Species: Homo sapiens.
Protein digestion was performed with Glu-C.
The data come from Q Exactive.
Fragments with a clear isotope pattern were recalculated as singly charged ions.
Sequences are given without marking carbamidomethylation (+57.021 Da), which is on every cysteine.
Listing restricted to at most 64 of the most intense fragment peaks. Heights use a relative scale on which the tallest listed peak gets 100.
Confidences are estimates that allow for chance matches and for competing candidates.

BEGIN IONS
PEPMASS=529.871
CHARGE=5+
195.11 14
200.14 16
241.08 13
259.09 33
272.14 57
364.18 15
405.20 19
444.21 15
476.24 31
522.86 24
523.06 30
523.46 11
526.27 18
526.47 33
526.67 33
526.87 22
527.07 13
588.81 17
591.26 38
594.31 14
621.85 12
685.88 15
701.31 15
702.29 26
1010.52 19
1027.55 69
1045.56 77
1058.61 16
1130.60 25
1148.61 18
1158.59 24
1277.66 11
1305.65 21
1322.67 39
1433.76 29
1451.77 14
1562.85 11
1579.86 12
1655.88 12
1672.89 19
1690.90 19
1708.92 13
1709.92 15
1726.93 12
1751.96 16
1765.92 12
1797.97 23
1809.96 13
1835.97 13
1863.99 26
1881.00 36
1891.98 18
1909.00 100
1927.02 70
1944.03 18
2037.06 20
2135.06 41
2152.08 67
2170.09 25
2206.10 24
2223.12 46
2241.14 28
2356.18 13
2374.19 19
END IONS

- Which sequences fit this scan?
  RDRRIYANMFKKFAEQDAKEE
Reliability: very strong
Alternative assignments: none close

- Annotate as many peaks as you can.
  internal AK	200.14
y2-H2O	259.09
b2	272.14
y3	405.20
internal DAKE	444.21
y4	476.24
prec-H2O 5+	526.27
prec-NH3 5+	526.47
prec-NH3 5+ iso1	526.67
prec-NH3 5+ iso2	526.87
prec-NH3 5+ iso3	527.07
b9 2+	588.81
y5	591.26
y6-H2O	701.31
y6-NH3	702.29
b8-H2O	1027.55
b8	1045.56
b9-H2O	1158.59
b10-H2O	1305.65
b11-H2O	1433.76
b11	1451.77
b12-NH3	1562.85
b12	1579.86
b13-H2O	1708.92
b13-NH3	1709.92
b13	1726.93
b14	1797.97
b15-H2O	1909.00
b15	1927.02
b16-H2O	2037.06
b17-H2O	2152.08
b17	2170.09
b18-H2O	2223.12
b18	2241.14
y19-H2O	2356.18
y19	2374.19

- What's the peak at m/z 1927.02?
  You are looking at b15 at m/z 1927.02, which corresponds to the first 15 residues (RDRRIYANMFKKFAE), charge 1+.

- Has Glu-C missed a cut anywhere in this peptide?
  Yes: after E15 and E20 (2 in all).

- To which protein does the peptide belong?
  Peptidyl-prolyl cis-trans isomerase FKBP5 (FKBP5, Q13451), residues 404 to 424.